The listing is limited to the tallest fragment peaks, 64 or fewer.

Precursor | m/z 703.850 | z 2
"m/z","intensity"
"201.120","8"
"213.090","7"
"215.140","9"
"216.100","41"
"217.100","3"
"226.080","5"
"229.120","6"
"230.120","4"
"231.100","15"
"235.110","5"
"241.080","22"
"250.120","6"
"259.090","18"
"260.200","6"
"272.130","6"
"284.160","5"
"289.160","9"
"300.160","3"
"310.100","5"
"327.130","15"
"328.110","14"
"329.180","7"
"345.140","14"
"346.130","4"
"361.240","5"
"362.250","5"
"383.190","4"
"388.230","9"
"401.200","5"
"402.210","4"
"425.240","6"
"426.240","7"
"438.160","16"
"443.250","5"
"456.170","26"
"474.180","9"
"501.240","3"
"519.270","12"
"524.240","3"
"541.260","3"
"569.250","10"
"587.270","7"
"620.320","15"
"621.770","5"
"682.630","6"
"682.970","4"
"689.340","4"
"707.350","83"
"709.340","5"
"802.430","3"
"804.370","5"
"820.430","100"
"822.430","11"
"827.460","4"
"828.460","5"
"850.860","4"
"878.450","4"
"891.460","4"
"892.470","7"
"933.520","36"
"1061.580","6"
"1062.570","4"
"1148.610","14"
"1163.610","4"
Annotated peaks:
y2: 289.160
y3: 388.230
y4: 519.270
y5: 620.320
y6: 707.350
y7: 820.430
y8: 933.520
y9: 1061.580
y10: 1148.610
b2: 259.090
b3: 346.130
b4: 474.180
b5: 587.270
y2-NH3: 272.130
y6-H2O: 689.340
y7-H2O: 802.430
y7-NH3++: 402.210
b2-H2O: 241.080
b3-H2O: 328.110
b4-H2O: 456.170
b5-H2O: 569.250
a2: 231.100
internal SQ: 216.100
internal ESQ-H2O: 327.130
internal SQI: 329.180
internal ESQ: 345.140
Shortlist:
* EESQIISTMVNR (0.99)
Mods: none | Explained intensity: 71% | Backbone bonds with an ion: 9 of 11 | Organism: Rattus norvegicus | Precursor neutral mass: 1405.685 Da | Order not shown by the fragments: N11-R12

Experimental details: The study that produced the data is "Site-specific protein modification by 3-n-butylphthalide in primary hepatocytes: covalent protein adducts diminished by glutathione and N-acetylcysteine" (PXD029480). The biological material was derived from Rattus norvegicus. Enzyme used for proteolysis: trypsin. MS used: Q Exactive HF-X.